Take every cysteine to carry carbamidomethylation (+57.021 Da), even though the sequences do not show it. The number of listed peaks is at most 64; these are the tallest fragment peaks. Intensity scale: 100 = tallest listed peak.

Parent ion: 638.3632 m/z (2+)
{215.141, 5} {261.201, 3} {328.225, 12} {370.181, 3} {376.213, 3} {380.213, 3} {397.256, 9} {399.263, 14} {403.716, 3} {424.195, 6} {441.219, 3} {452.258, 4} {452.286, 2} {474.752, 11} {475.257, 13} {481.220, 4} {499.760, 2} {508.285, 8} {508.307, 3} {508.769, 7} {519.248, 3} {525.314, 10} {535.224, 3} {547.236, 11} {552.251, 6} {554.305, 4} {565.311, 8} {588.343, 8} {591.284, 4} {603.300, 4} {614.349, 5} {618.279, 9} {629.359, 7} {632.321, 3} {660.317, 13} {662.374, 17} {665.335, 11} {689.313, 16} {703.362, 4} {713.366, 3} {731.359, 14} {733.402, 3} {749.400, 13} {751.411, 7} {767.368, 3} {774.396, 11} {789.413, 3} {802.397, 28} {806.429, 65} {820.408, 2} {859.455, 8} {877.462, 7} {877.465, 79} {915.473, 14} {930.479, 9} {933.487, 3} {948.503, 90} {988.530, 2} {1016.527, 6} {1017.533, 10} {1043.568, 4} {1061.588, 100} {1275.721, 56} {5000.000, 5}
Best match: TLLAAGSHQHIK - firm, 99%
Formula: C56H94N18O16
Calculated monoisotopic mass: 1274.7095 Da
Precursor mass error: +1.8 ppm
Intensity explained: 72%
Explained peaks: y3 397.26, y4 525.31, y5 662.37, y6 749.40, y7 806.43, y7++ 403.72, y8 877.47, y9 948.50, y9++ 474.75, y10 1061.59, b2 215.14, b3 328.23, b4 399.26, b7 614.35, b8 751.41, b8++ 376.21, b10 1016.53, b10++ 508.77, b11++ 565.31, y4-NH3 508.29, y7-NH3 789.41, y8-H2O 859.46, y9-H2O 930.48, y10-H2O 1043.57, b5-H2O 452.29, b8-H2O 733.40, b10-H2O++ 499.76, a10 988.53, precursor-H2O++ 629.36, precursor 1275.72, y9++ 13C 475.26

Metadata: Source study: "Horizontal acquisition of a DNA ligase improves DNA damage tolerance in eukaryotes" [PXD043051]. Organism of origin: Adineta vaga. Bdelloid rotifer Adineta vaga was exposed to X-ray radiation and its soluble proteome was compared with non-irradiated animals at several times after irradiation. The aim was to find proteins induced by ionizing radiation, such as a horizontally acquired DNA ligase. Recorded for this sample: material: whole animal soluble protein extract. Proteolysis: trypsin. Mass spectrometer used: timsTOF Pro.